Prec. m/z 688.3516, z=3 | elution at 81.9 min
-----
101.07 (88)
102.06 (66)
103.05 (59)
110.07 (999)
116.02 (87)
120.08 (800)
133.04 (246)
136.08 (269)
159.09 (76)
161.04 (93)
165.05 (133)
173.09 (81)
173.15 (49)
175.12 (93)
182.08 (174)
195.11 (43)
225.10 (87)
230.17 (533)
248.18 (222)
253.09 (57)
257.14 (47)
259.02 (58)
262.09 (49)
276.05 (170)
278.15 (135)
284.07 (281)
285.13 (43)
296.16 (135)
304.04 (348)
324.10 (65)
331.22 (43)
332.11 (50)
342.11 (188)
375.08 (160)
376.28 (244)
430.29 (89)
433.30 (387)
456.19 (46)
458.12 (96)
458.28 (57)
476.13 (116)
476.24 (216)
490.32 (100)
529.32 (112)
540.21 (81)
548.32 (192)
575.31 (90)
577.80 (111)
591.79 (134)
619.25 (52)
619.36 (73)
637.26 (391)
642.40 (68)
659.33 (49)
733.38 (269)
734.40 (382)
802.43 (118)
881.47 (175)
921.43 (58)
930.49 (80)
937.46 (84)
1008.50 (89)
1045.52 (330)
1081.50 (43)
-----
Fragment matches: 101.07 = imm. Q, 110.07 = imm. H, 120.08 = imm. F, 159.09 = imm. W, 225.10 = int(DH-CO), 230.17 = tag ion, 253.09 = int(DH), 257.14 = int(HF-CO), 285.13 = int(HF), 376.28 = y1, 433.30 = y2, 476.24 = b2, 548.32 = y3, 575.31 = b3, 591.79 = b8 2+, 734.40 = y4, 802.43 = b5, 881.47 = y5, 930.49 = b6, 1045.52 = b7
Suggested sequence: [+229.1629]-MDVNIQDHFWDGK[+229.1629]
Conf.: 0.99
PTMs: a TMT 6/10/11-plex tag on the N-terminus and a TMT 6/10/11-plex tag on K13
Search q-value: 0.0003
Protein: Stimulator of chondrosis 1 (SCRG1, A0A8C0NQW5)
Protein's organism: Canis lupus
Measured neutral mass: 2062.033 Da
Residues whose order the peaks leave open: M1-D2, N4-I5

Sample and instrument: Source organism: Canis lupus familiaris. The study profiles cerebrospinal fluid proteins in dogs with intervertebral disc herniation and in healthy control dogs, to find disease-related proteins and pathways. Nine affected and six healthy dogs were labelled with TMT 10-plex across two multiplexed experiments, each including a pooled internal standard. Metabolomics was done separately. The sample: material: cerebrospinal fluid; multiplexed groups: intervertebral disc herniation and healthy control, with pooled internal standard. Protein cleavage by trypsin. The instrument was Q Exactive Plus.